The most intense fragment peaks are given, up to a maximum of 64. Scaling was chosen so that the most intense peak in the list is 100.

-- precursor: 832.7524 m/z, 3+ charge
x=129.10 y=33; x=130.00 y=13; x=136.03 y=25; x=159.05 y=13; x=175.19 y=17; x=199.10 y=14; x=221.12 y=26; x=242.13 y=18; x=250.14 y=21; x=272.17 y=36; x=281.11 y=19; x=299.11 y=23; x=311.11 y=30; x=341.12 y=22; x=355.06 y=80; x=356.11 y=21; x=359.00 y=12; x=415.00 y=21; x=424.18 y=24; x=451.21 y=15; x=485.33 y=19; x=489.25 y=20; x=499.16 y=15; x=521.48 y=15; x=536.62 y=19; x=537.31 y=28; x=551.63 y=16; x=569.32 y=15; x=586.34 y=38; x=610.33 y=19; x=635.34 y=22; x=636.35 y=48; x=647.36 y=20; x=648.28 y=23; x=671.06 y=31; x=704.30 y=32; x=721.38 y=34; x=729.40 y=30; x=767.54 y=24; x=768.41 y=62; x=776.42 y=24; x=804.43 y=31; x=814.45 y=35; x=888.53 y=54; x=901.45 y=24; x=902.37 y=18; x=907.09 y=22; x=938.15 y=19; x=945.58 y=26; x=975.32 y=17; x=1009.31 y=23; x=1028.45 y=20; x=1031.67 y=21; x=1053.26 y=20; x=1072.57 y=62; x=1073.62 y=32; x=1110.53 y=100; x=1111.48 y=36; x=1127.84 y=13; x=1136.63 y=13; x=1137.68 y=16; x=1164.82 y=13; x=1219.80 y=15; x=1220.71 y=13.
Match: NYDSKIPENSEFPFVSLKEPR - 99%
Mods: none | Chemical formula: C113H170N28O36 | Theoretical neutral mass: 2495.2333 Da | Mass error: +0.8 ppm | Bonds covered: 9 of 20 | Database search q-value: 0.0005 | Protein: Lysine-specific demethylase RSBN1L (RSBN1L, Q6PCB5) | Position in protein: 312-332 | Organism: Homo sapiens | Neutral mass: 2495.235 Da
Peak identities:
136.03,immonium Y
175.19,y1
250.14,a2
272.17,y2
415.00,y7²⁺
610.33,y10²⁺
721.38,b6
729.40,y6
888.53,y15²⁺
975.32,y8 or b17-H2O²⁺
1009.31,y17²⁺
1072.57,y9
1073.62,y9 M+1
1110.53,y19²⁺
1219.80,y10
1220.71,y10 M+1

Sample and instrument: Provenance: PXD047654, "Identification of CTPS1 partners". The sample was obtained from Homo sapiens. The sample: strain: HEK293T; material: cells; extract: GFP-Trap immunoprecipitate, on-bead tryptic digest. The protease here was trypsin. Setup: Orbitrap Fusion, HCD. Low-resolution MS/MS; allow 0.5 m/z on fragment masses.